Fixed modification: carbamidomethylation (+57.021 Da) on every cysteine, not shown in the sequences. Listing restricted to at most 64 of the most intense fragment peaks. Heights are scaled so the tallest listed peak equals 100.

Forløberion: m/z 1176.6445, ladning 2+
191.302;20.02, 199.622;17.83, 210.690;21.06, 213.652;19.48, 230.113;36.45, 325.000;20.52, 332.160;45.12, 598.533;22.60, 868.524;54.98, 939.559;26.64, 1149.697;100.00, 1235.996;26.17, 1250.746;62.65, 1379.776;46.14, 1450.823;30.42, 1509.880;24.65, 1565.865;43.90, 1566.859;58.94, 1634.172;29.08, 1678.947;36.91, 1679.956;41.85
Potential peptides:
- TQLPYAIDAETPLAPAELAVLR (fairly high, 90%)
Chemical formula: C107H174N26O33 | Calculated monoisotopic mass: 2351.2737 Da | Intensity explained: 74% | Backbone bonds with an ion: 9 of 21 | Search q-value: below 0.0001 | Measured neutral mass: 2351.274 Da | Residues whose order the peaks leave open: T1-Q2, L3-A6, P12-L13, P15-R22
Peaks accounted for: y11 1149.697 | y12 1250.746 | y15 iso1 1566.859 | y8 868.524 | y13 1379.776 | internal PYA 332.160 | y15 1565.865 | y16 iso1 1679.956 | y16 1678.947 | b2 230.113 | y14 1450.823 | y9 939.559

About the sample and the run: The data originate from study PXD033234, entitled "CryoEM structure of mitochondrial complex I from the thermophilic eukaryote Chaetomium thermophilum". Organism: Thermochaetoides thermophila. Experimental condition: material: purified mitochondrial complex I. Digestion enzyme: trypsin. Acquisition: HCD on Orbitrap Fusion Lumos.